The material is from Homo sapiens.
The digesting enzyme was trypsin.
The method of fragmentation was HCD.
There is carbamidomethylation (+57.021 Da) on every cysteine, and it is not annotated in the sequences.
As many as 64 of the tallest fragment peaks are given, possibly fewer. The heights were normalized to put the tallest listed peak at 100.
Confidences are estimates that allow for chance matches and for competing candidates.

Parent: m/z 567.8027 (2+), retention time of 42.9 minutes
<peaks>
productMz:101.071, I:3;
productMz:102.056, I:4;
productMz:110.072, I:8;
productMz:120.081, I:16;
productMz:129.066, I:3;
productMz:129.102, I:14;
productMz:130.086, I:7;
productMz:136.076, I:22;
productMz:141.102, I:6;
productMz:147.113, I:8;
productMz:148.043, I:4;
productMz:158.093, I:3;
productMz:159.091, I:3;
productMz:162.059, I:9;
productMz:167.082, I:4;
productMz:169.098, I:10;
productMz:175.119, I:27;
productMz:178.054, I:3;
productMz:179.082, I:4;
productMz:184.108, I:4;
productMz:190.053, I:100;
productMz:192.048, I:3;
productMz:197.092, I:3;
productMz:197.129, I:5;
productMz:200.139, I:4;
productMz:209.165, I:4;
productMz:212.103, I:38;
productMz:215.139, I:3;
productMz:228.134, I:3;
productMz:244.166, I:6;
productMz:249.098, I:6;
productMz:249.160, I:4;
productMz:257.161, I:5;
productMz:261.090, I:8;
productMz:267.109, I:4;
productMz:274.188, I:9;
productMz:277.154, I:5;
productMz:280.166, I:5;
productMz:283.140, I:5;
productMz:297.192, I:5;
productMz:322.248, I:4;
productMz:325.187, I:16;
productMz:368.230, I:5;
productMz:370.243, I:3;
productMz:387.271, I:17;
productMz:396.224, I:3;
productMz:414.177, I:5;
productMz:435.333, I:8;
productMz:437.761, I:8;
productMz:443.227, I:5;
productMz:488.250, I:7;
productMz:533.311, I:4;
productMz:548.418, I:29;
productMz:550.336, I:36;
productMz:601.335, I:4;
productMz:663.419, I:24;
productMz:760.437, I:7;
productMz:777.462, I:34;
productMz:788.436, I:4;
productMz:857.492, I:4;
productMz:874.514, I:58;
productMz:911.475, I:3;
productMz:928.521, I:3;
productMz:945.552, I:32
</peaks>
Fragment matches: 136.076 -> imm(Y), 141.102 -> int(AP-CO), 158.093 -> y1-NH3, 162.059 -> a1, 169.098 -> int(AP), 175.119 -> y1, 184.108 -> int(PN-CO), 190.053 -> b1, 197.092 -> b2-CH4SO, 200.139 -> int(NI-CO), 212.103 -> int(PN), 228.134 -> int(NI), 249.160 -> int(IY-CO), 257.161 -> y2-NH3, 261.090 -> b2, 274.188 -> y2, 277.154 -> int(IY), 283.140 -> int(APN), 325.187 -> int(PNI), 370.243 -> y3-NH3, 387.271 -> y3, 396.224 -> int(APNI), 437.761 -> y7 2+, 488.250 -> int(PNIY), 533.311 -> y4-NH3, 550.336 -> y4, 601.335 -> int(PNIYL), 663.419 -> y5, 760.437 -> y6-NH3, 777.462 -> y6, 857.492 -> y7-NH3, 874.514 -> y7, 928.521 -> y8-NH3, 945.552 -> y8
Proposed sequence: (+42.01)-M(+15.99)APNIYLVR
Confidence: 0.99
Runners-up: -
Modifications: acetylation on the N-terminus and oxidation on M1 | Molecular formula: C51H83N13O14S | Monoisotopic mass: 1133.5903 Da | Precursor error: +0.5 ppm | Explained intensity: 74% | Bonds covered: 8 of 8 | Protein match: Synaptophysin-like protein 1 (SYPL1, Q16563) | Species: Homo sapiens | Measured neutral mass: 1133.591 Da